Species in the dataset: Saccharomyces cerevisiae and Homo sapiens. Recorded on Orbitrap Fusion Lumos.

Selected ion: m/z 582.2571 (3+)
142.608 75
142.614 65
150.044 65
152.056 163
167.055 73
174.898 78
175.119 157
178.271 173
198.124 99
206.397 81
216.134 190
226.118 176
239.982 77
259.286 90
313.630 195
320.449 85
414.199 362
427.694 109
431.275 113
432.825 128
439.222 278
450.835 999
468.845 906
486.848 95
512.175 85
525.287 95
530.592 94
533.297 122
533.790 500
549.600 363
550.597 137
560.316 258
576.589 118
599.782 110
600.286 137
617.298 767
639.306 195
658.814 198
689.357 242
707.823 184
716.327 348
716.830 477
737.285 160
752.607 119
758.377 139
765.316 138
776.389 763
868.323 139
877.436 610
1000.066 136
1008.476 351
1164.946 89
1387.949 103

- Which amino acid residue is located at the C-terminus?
  The residue is arginine (R).

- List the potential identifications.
  * SKDT(ph)PQMTSEEQKR, 99%

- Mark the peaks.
  175.119 (y1), 431.275 (y3), 560.316 (y4), 689.357 (y5), 776.389 (y6), 877.436 (y7), 439.222 (y7++), 1008.476 (y8), 617.298 (y10++), 765.316 (y12++), 216.134 (b2), 512.175 (b4), 737.285 (b6), 868.323 (b7), 758.377 (y6-H2O), 658.814 (y11-H3PO4++), 716.327 (y12-H3PO4++), 198.124 (b2-H2O), 414.199 (b4-H3PO4), 639.306 (b6-H3PO4), 549.600 (precursor-H3PO4+++), 226.118 (int(PQ)), 716.830 (y12-H3PO4++ isotope)